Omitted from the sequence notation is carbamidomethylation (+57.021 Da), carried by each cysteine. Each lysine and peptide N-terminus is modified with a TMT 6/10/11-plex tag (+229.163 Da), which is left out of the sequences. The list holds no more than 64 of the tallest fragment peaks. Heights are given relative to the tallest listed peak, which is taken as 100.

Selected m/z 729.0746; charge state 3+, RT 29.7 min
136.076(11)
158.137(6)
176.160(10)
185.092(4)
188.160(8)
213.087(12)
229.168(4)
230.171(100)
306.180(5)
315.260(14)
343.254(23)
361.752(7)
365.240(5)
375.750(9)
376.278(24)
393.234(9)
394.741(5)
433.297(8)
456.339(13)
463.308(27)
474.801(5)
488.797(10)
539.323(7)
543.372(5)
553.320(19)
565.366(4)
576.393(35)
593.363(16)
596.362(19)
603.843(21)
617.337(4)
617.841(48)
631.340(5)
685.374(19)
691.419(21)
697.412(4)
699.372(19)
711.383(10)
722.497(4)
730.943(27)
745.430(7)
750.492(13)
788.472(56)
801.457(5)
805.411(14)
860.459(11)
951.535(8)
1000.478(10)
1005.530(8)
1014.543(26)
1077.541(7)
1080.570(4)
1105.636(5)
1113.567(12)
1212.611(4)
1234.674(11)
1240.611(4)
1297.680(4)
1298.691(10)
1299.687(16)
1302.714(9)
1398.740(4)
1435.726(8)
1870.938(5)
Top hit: YKPEEEYPDLSK
Match confidence: confident
Not ruled out: none
Formula: C92[13C]12H160N17[15N]3O30 | Calculated monoisotopic mass: 2184.1923 Da | Bond coverage: 10 of 11 | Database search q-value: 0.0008 | From protein: Creatine kinase M-type (CKM, P06732) | Position in protein: 14-25 | Taxon: Homo sapiens | Termini: one end was not made by the enzyme | Residues whose order the peaks leave open: P3-E4
Ion assignments: 376.278 (y(1)), 463.308 (y(2)), 576.393 (y(3)), 691.419 (y(4)), 788.472 (y(5)), 394.741 (y(5)++), 951.535 (y(6)), 1080.570 (y(7)), 1435.726 (y(10)), 393.234 (b(1)), 750.492 (b(2)), 375.750 (b(2)++), 488.797 (b(4)++), 1105.636 (b(5)), 553.320 (b(5)++), 1234.674 (b(6)), 617.841 (b(6)++), 699.372 (b(7)++), 805.411 (b(9)++), 365.240 (a(1)), 722.497 (a(2)), 185.092 (int. PD-CO), 213.087 (int. PD), 136.076 (imm(Y)), 230.171 (whole tag)

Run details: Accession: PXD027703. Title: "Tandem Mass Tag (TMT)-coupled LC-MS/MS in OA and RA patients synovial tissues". The sample comes from Homo sapiens. Experimental condition: run type: fraction series; material: synovial tissue; mixed groups: rheumatoid arthritis pools and osteoarthritis pools; extract: high pH reversed-phase peptide fraction. Enzyme: trypsin. How were the spectra acquired? On Q Exactive, using HCD.